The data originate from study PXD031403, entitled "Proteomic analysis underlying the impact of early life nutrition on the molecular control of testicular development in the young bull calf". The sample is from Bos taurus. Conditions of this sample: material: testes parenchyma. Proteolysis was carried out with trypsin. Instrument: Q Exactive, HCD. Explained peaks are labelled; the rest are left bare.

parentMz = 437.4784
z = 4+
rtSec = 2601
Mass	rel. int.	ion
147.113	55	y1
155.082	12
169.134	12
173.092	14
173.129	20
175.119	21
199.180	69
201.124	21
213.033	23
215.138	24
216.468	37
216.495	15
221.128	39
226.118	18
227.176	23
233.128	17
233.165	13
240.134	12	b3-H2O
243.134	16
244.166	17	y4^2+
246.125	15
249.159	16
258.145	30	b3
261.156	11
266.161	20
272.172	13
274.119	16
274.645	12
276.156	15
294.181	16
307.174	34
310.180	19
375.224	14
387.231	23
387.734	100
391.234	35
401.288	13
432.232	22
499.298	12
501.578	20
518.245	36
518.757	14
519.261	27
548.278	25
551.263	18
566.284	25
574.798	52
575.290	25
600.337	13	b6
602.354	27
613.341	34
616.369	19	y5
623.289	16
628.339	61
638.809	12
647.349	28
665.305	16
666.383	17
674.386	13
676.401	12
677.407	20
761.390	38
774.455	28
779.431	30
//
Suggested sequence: GLSDVKM[Oxidation]ATDPENIIK (90%)
Cleavages seen: 5 of 15
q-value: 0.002
Further peaks fit a co-eluting peptide: YLRDVNC[Carbamidomethyl]PFK (3+, m/z 437.89): y2 294.181, y3 391.234, y4 551.263, b5 647.349, y5 665.305